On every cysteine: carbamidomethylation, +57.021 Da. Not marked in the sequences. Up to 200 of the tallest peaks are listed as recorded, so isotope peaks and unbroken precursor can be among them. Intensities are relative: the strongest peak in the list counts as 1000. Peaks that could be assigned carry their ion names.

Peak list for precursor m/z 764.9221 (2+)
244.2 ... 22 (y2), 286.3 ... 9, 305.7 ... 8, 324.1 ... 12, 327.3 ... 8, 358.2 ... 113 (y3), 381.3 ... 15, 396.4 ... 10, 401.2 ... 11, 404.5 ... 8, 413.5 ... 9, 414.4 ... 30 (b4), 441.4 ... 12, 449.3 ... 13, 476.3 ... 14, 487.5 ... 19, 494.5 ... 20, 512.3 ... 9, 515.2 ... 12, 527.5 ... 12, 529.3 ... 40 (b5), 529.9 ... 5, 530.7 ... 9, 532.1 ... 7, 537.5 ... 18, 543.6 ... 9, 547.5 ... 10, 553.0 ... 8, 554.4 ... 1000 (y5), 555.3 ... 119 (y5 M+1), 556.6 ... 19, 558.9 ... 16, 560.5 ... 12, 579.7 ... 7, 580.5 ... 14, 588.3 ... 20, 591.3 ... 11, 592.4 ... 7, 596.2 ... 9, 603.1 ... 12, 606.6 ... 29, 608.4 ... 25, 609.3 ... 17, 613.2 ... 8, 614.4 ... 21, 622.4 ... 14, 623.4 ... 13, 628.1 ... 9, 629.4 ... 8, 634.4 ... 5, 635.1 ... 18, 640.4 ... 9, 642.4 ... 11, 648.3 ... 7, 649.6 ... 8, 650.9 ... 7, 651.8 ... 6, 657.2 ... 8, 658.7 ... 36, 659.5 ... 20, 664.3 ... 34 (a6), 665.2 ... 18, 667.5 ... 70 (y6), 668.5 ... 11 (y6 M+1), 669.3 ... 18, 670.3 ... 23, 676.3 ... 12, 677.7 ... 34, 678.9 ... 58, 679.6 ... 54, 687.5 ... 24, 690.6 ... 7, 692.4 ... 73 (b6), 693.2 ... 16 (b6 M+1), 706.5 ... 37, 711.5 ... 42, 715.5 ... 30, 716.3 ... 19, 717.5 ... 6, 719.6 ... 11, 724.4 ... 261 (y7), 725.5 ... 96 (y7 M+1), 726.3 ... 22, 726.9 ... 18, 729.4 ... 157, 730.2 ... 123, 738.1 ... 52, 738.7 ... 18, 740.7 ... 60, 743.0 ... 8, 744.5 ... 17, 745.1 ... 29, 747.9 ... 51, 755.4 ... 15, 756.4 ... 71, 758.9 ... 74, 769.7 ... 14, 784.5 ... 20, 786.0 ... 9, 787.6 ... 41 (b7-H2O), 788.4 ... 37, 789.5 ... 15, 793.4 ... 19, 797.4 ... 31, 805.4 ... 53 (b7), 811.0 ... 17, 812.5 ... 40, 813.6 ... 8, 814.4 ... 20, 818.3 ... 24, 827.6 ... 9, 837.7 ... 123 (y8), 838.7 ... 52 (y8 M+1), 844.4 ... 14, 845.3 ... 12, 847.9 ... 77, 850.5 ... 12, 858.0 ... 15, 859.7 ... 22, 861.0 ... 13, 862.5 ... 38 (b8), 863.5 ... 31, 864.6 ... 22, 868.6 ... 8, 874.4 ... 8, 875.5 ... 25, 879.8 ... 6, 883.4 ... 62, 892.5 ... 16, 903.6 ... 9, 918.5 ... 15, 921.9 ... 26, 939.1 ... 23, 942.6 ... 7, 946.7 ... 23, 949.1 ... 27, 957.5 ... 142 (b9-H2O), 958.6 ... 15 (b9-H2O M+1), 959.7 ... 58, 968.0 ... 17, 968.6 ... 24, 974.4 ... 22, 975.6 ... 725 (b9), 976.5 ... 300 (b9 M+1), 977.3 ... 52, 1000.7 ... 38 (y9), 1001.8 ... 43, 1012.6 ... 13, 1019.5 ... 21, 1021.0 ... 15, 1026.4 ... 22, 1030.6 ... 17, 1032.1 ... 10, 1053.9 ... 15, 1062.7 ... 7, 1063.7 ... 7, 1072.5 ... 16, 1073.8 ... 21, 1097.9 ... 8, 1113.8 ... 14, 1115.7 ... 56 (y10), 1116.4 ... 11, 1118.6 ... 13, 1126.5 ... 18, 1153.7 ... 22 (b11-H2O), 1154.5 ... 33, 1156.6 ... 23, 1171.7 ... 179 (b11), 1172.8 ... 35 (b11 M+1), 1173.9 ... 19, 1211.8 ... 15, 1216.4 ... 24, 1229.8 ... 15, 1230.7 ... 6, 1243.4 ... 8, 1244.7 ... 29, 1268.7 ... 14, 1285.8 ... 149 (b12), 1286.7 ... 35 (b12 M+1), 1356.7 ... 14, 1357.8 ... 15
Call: TALQDYLGLPVNPK (99%)
PTMs: none
Molecular formula: C70H113N17O21
Monoisotopic mass: 1527.8297 Da
Precursor mass error: -0.0 ppm
Intensity explained: 55%
Cleavages seen: 8 of 13
Neutral mass: 1527.830 Da

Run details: The analysed material came from Eubacterium limosum. Experimental condition: strain: ATCC 8486; material: cells; medium: defined medium with 50 mM proline betaine; treatment: growth substrate proline betaine. Digest: trypsin. Instrument | Orbitrap Fusion. The fragment scans are low resolution (about ±0.5 m/z).